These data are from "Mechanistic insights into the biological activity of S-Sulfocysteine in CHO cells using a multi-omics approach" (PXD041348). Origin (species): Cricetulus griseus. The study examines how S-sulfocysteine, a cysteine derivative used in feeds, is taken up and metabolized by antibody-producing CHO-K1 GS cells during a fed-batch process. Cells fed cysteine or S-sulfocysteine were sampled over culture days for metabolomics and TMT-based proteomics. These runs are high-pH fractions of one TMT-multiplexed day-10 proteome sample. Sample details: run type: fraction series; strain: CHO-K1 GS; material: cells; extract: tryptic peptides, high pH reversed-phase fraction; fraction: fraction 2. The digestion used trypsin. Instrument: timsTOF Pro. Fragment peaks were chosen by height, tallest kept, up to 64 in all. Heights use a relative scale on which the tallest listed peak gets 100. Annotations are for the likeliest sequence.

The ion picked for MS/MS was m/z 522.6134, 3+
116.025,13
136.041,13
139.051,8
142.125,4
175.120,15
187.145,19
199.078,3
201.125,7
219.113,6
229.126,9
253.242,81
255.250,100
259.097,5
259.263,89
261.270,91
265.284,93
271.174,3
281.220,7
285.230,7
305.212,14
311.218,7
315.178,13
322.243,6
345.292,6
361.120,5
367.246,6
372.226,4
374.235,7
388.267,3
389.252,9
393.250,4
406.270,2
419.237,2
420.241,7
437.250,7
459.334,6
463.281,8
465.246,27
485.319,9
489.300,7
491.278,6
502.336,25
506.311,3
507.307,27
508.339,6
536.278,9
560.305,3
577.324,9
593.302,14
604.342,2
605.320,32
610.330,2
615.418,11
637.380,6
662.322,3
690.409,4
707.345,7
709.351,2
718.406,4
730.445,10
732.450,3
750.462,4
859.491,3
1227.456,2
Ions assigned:
mz,ion
175.120,y1 +R
389.252,y3 +TL
502.336,y4 +I
615.418,y5 +I
730.445,y6 +D
859.491,y7 +E
465.246,b1 +(+304.21)-C(+57.02)
536.278,b2 +A
593.302,b3 +G
707.345,b4 +N
271.174,y2-NH3
372.226,y3-NH3
437.250,a1
305.212,tag ion
Candidate sequences:
1. (+304.21)-C(+57.02)AGNEDIITLR	secure
Mods: a TMTpro tag on the N-terminus and carbamidomethylation on C1 | Elemental formula: C59[13C]7H113N17[15N]2O22S | Error: -1.3 ppm | Bonds covered: 9 of 10 | Protein's organism: Cricetulus griseus | Observed mass: 1564.818 Da